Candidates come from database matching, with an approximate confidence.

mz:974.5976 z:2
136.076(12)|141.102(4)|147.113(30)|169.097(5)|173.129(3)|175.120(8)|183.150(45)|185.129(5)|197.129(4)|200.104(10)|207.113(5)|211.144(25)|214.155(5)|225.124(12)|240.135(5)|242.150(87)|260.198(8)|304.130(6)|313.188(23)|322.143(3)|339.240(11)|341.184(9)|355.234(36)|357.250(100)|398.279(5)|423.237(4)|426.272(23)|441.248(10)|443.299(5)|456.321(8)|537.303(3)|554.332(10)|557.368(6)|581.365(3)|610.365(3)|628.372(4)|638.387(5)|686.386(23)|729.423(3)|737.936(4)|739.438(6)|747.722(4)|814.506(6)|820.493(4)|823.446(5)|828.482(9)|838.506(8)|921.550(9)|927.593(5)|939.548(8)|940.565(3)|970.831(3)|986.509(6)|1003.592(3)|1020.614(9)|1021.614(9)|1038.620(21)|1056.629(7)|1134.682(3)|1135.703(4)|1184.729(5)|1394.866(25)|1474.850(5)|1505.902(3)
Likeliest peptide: IQLAQPIKELGTVTVPIK
Est. probability: 0.99
Modified residues: none | Calculated monoisotopic mass: 1947.1768 Da | Precursor error: +1.9 ppm | Intensity explained: 75% | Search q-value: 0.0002 | Protein match: Large ribosomal subunit protein bL9 (rplI, A0A0K2G6G8) | Protein positions: 114-131 | Taxon: Nitrospira moscoviensis | Measured neutral mass: 1947.181 Da
Assigned peaks:
136.076(12) <n/a>|141.102(4) <n/a>|147.113(30) <y(1)>|169.097(5) <n/a>|173.129(3) <n/a>|175.120(8) <n/a>|183.150(45) <int. PI-CO>|185.129(5) <int. LA>|197.129(4) <int. VP>|200.104(10) <int. AQ>|207.113(5) <n/a>|211.144(25) <int. PI>|214.155(5) <a(2)>|225.124(12) <b(2)-NH3>|240.135(5) <n/a>|242.150(87) <b(2)>|260.198(8) <y(2)>|304.130(6) <n/a>|313.188(23) <int. QLA>|322.143(3) <n/a>|339.240(11) <y(3)-H2O>|341.184(9) <n/a>|355.234(36) <b(3)>|357.250(100) <y(3)>|398.279(5) <a(4)>|423.237(4) <n/a>|426.272(23) <b(4)>|441.248(10) <int. QLAQ>|443.299(5) <n/a>|456.321(8) <y(4)>|537.303(3) <b(5)-NH3>|554.332(10) <b(5)>|557.368(6) <y(5)>|581.365(3) <int. PIKEL>|610.365(3) <n/a>|628.372(4) <n/a>|638.387(5) <int. PIKELG>|686.386(23) <n/a>|729.423(3) <n/a>|737.936(4) <b(14)-H2O^2>|739.438(6) <n/a>|747.722(4) <n/a>|814.506(6) <y(8)>|820.493(4) <n/a>|823.446(5) <n/a>|828.482(9) <n/a>|838.506(8) <n/a>|921.550(9) <n/a>|927.593(5) <y(9)>|939.548(8) <n/a>|940.565(3) <n/a>|970.831(3) <n/a>|986.509(6) <n/a>|1003.592(3) <b(9)-H2O>|1020.614(9) <n/a>|1021.614(9) <b(9)>|1038.620(21) <y(10)-H2O>|1056.629(7) <y(10)>|1134.682(3) <b(10)>|1135.703(4) <n/a>|1184.729(5) <y(11)>|1394.866(25) <y(13)>|1474.850(5) <n/a>|1505.902(3) <y(14)-NH3>

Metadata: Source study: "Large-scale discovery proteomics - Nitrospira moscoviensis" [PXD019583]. The analysed material came from Nitrospira moscoviensis. Sample conditions: strain: M-1; genome: NZ_CP011801.1; material: cells; medium: NOB mineral salts medium with nitrite; setting: membrane bioreactor, steady state; extract: membrane protein fraction (DDM solubilised). The digesting enzyme was trypsin. For these measurements the instrument was Q Exactive.